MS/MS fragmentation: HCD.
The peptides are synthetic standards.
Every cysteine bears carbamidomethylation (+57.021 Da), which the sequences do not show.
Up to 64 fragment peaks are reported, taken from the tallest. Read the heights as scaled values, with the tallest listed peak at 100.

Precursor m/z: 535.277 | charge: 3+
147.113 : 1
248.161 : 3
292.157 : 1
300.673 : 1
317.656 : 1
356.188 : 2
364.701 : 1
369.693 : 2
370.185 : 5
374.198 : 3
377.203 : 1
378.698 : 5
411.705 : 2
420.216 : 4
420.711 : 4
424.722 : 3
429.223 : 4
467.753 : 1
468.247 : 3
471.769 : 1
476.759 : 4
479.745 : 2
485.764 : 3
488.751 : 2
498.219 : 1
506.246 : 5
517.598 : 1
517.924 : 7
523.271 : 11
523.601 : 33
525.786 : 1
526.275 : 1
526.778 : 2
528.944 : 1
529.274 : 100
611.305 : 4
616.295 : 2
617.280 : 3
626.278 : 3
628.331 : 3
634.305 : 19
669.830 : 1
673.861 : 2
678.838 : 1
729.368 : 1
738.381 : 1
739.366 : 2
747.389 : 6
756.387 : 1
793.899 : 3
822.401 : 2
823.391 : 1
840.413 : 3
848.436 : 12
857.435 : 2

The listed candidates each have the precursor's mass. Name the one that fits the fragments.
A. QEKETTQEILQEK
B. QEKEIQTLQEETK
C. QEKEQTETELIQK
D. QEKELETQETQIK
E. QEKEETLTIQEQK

B.

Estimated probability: 99%
Assignments: y_1 +K 147.113; y_2 +T 248.161; y_3 +E 377.203; y_4 +E 506.246; y_5 +Q 634.305; y_5(2+) 317.656; y_6 +L 747.389; y_6(2+) 374.198; y_7 +T 848.436; y_7(2+) 424.722; y_8(2+) +Q 488.751; y_11(2+) +KEI 673.861; y_12(2+) +E 738.381; b_5 628.331; b_6 +Q 756.387; b_6(2+) 378.698; b_7 +T 857.435; b_7(2+) 429.223; b_8(2+) +L 485.764; b_11(2+) +QEE 678.838; y_5-18 616.295; y_5-17 617.280; y_8-18(2+) 479.745; b_4-17 498.219; b_5-17 611.305; b_6-17 739.366; b_6-18(2+) 369.693; b_6-17(2+) 370.185; b_7-17 840.413; b_7-18(2+) 420.216; b_7-17(2+) 420.711; b_8-18(2+) 476.759; b_11-18(2+) 669.830; precursor-18(3+) 529.274